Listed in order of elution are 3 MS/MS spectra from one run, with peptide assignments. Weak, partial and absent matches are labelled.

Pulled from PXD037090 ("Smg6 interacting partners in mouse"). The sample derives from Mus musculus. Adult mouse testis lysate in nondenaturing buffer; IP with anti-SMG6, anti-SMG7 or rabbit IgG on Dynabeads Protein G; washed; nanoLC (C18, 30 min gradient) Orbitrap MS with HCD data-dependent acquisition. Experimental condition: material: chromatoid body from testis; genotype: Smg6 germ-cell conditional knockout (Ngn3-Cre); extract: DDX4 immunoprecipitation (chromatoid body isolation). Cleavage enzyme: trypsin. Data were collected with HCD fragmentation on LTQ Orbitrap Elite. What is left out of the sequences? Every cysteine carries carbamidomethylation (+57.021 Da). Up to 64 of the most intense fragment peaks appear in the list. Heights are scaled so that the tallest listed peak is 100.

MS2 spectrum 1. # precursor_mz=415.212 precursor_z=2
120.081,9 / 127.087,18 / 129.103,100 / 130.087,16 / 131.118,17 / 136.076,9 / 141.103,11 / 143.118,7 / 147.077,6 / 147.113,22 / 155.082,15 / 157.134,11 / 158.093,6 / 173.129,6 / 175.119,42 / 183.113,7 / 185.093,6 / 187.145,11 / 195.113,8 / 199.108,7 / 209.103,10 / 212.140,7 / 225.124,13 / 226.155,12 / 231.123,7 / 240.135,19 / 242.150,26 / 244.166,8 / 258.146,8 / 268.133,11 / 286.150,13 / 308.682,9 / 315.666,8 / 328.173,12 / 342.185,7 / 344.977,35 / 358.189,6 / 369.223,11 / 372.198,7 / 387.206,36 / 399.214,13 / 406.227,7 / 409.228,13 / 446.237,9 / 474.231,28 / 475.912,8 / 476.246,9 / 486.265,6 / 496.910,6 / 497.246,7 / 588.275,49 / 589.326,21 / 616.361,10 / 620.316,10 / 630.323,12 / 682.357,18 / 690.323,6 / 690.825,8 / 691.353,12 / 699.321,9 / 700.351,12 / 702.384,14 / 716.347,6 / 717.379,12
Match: [Gln->pyro-Glu]-QKGGGGGTGK (0.50); else something else (0.50)
Measured neutral mass: 828.409 Da
Labelled peaks: 129.103 [y1-H2O]; 130.087 [y1-NH3]; 147.113 [y1]; 212.140 [a2]; 240.135 [b2]; 476.246 [y6]

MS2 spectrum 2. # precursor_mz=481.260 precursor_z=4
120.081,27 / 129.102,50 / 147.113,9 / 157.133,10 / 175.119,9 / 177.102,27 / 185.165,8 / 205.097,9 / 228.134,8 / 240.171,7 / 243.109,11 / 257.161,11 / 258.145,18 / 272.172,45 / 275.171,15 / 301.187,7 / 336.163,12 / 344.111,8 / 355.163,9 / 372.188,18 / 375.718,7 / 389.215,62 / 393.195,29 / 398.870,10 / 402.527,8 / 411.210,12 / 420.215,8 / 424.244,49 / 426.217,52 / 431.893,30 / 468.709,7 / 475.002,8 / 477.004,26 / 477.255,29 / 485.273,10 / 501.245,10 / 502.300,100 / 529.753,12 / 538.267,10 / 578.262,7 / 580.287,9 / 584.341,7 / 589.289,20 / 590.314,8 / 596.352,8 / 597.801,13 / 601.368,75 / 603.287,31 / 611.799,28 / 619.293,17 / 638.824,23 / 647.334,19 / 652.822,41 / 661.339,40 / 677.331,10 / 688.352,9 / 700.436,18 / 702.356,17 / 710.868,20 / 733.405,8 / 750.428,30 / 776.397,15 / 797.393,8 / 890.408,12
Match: no confident match
Measured neutral mass: 1921.011 Da

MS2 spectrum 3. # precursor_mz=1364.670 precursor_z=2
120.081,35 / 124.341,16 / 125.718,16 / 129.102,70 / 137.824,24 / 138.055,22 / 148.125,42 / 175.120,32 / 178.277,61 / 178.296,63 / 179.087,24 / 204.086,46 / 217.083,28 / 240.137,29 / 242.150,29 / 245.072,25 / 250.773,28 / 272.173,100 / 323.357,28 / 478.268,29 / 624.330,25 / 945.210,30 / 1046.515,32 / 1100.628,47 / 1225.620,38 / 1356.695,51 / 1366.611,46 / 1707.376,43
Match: unknown
Measured neutral mass: 2727.325 Da